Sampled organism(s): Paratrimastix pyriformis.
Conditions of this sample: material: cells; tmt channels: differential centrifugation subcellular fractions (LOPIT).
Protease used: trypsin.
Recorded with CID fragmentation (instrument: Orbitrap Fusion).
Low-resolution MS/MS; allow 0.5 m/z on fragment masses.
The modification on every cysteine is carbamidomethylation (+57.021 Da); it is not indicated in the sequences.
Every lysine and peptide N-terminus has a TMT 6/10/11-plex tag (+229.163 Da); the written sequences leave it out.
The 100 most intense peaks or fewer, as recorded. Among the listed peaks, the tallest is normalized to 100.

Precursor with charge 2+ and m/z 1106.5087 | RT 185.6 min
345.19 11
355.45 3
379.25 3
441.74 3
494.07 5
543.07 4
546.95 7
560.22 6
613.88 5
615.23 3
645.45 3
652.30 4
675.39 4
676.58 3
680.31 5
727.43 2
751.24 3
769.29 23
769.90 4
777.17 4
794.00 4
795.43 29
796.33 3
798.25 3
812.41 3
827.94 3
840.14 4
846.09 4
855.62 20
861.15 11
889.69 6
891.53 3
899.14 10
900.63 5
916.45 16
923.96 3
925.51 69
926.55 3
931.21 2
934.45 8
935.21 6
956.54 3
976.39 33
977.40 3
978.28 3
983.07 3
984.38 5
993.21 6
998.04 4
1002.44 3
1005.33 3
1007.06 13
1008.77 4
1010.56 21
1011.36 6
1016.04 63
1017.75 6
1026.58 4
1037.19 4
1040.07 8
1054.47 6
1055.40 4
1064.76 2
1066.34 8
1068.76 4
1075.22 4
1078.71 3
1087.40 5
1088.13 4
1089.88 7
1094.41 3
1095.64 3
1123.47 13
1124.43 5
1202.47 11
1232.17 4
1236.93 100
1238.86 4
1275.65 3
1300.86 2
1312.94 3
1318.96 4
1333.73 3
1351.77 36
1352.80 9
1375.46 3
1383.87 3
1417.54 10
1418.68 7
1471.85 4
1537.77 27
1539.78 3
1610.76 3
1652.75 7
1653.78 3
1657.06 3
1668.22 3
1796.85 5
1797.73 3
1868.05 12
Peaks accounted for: {"345.19": "y(2)+ +YY", "560.22": "y(5)+ +GSA", "675.39": "y(6)+ +D", "861.15": "y(7)+ +W", "976.39": "y(8)+ +D", "1202.47": "y(10)+ +LL", "1417.54": "y(12)+ +SQ", "795.43": "b(5)+", "1010.56": "b(7)+ +SQ", "1123.47": "b(8)+ +L", "1236.93": "b(9)+ +L", "1351.77": "b(10)+ +D", "1537.77": "b(11)+ +W", "1652.75": "b(12)+ +D", "1796.85": "b(14)+ +GS", "1868.05": "b(15)+ +A", "1333.73": "b(10)-H2O+", "796.33": "b(5)+ isotope", "977.40": "y(8)+ isotope", "1011.36": "b(7)+ isotope", "1124.43": "b(8)+ isotope", "1352.80": "b(10)+ isotope", "1418.68": "y(12)+ isotope", "1653.78": "b(12)+ isotope", "1797.73": "b(14)+ isotope"}
Candidate peptides: {"GMETFSQLLDWDGSAYY": "99%"}
Modified residues: only the fixed ones
Calculated monoisotopic mass: 2211.0033 Da
Explained intensity: 44%
Protein: beta-N-acetylhexosaminidase (PAPYR_883, A0ABQ8UT37)
Cleavage: one end was not made by the enzyme